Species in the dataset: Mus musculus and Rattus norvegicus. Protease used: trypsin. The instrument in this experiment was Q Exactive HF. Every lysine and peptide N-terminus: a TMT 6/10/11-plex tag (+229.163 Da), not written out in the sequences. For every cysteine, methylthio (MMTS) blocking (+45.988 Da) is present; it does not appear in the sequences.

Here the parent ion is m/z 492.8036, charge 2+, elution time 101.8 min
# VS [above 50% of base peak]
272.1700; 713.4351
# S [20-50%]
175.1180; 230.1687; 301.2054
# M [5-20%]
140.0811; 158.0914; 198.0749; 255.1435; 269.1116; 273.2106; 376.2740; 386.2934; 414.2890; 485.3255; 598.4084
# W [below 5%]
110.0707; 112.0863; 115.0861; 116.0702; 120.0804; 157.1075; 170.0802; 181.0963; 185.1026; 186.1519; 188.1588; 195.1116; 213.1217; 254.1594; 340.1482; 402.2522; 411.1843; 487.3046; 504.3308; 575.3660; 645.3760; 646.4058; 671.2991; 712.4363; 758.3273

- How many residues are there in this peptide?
  Its length is 7 residues.

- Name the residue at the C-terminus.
  Arginine, symbol R.

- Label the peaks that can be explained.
  y1 175.1180, y2 272.1700, b1 301.2054, b2 414.2890, b3 485.3255, b4 598.4084, b5 713.4351, y1-H2O 157.1075, y1-NH3 158.0914, y2-H2O 254.1594, y2-NH3 255.1435, a1 273.2106, a2 386.2934, immonium R-NH3 112.0863, tag ion 230.1687

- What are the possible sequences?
  AIALDPR
Estimated confidence: almost certain, 98%

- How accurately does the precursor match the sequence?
  The calculated m/z is 492.8056, so the error is -4.1 ppm.

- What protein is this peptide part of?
  Low-density lipoprotein receptor-related protein 1B (Lrp1b, Q9JI18, Mus musculus), residues 1382 to 1388 (other genes whose proteins hold it: 4).

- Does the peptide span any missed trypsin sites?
  No, none.